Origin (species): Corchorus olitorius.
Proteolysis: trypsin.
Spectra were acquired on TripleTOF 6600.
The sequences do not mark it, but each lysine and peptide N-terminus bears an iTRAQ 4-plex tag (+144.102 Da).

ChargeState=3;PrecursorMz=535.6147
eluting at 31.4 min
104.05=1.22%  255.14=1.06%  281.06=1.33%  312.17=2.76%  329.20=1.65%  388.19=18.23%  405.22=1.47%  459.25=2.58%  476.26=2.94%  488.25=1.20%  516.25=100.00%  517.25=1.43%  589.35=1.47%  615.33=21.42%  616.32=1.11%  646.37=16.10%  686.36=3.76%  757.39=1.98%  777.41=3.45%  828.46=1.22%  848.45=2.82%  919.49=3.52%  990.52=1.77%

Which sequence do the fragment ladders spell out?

The precursor at m/z 535.6147 with charge 3+ has a neutral mass of 1603.822 Da.

Stepping through the y ions from the C-terminus, beginning from water plus a proton (19.018):
y ion 329.20: +310.18 = a stretch of undetermined residues
y ion 476.26: +147.06 = F
y ion 589.35: +113.09 = L/I
y ion 646.37: +57.02 = G
y ion 777.41: +131.04 = M
y ion 848.45: +71.04 = A
y ion 919.49: +71.04 = A
y ion 990.52: +71.03 = A
The whole peptide (MH+) lies 614.31 above the last y ion, matching a stretch of undetermined residues

In the b series, reading runs from the N-terminus and begins at a proton (1.007):
b ion 388.19: +387.18 = possibly D + Q, or E + N, after taking off the terminal +144.10
b ion 516.25: +128.06 = Q
b ion 615.33: +99.08 = V
b ion 686.36: +71.03 = A
b ion 757.39: +71.03 = A

The steps fix <gap 387.18>QVAAAMGLF<gap 310.18>, where a mass stands for residues that they leave open. Leu and Ile weigh the same, so both are written L.

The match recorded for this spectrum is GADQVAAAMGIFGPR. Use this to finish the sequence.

387.18 = (+144.10)-GAD (calculated 387.188)
310.18 = GPR (calculated 310.175)
Whole peptide: calculated 1603.826 Da, measured 1603.822.

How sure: 0.99
Fragment ions: y3 (329.20); y4 (476.26); y5 (589.35); y6 (646.37); y7 (777.41); y8 (848.45); y9 (919.49); y10 (990.52); b3 (388.19); b4 (516.25); b5 (615.33); b6 (686.36); b7 (757.39); b8 (828.46); y2-NH3 (255.14); y3-NH3 (312.17); y4-NH3 (459.25); a4 (488.25); Imm-M (104.05)